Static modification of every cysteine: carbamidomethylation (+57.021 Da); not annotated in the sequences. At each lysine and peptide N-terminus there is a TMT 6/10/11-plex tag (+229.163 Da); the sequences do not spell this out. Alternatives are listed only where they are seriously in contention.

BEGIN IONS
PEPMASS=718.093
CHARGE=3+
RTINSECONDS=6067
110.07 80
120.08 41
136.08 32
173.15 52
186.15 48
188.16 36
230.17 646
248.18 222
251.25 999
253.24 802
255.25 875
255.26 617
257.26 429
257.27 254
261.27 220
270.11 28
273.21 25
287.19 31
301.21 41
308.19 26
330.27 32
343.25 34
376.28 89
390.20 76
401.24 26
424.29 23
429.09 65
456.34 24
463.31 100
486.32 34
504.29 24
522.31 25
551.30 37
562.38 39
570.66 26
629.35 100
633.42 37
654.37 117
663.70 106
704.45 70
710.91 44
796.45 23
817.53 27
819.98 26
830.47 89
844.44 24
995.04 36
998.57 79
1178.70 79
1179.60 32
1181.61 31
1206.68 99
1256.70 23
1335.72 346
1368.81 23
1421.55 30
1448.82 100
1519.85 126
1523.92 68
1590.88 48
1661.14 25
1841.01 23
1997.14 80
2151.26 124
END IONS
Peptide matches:
#1 GNIDKGYEIAAVSK, probability 99%
Mods: only the fixed ones
Monoisotopic mass: 2151.2508 Da
Explained intensity: 26%
Bonds covered: 12 of 13
Source protein: Acidic mammalian chitinase (A0A3Q2GB41)
Residues: 190-203
Organism: Cyprinodon variegatus
Fragment ions:
136.08 Imm-Y
230.17 whole tag
287.19 b1
376.28 y1
401.24 b2
463.31 y2
486.32 a3
522.31 b6(2+)
562.38 y3
629.35 b4
633.42 y4
704.45 y5
817.53 y6
819.98 y11(2+)
1178.70 a7
1206.68 b7
1335.72 b8
1448.82 b9
1519.85 b10
1523.92 y10
1590.88 b11

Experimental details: The specimen is from Cyprinodon variegatus. Conditions of this sample: run type: fraction series; material: liver; sex: male; TMT mix: 5 ethinyl estradiol 100 ng/L pools and 5 solvent control (DMSO) pools; time: 7 days exposure. Enzymatic digestion was performed using trypsin. The mass spectrometer was LTQ Orbitrap Elite.